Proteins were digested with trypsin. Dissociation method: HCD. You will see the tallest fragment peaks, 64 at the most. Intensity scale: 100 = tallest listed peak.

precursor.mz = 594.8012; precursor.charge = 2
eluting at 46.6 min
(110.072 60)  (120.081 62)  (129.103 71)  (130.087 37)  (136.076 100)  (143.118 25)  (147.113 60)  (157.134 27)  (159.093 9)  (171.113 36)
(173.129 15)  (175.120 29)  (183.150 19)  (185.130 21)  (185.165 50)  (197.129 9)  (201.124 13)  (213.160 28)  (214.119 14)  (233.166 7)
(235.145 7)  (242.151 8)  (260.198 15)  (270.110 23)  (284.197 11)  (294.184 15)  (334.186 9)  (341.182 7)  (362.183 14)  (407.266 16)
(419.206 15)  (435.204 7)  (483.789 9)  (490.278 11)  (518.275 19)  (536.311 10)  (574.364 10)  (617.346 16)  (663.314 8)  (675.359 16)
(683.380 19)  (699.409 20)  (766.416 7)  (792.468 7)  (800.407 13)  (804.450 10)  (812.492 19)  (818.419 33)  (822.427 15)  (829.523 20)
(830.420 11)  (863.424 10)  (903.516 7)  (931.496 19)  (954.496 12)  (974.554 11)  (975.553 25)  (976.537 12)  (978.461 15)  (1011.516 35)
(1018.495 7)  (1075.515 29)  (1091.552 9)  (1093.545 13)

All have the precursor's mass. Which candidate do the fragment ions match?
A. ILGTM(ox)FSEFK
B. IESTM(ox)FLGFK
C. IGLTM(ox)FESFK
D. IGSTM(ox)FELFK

The answer is D, IGSTM(ox)FELFK.

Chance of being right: 99%
Ion assignments: y1-H2O 129.10, immonium F 120.08, y1 147.11, y1-NH3 130.09, b2 171.11, y9-CH4SO 1011.52, y9 1075.52, a2 143.12, y5 683.38, y3 407.27, y2 294.18, y8-CH4SO 954.50, y6 830.42, y4 536.31, b4-H2O 341.18, y8 1018.50, y6-CH4SO 766.42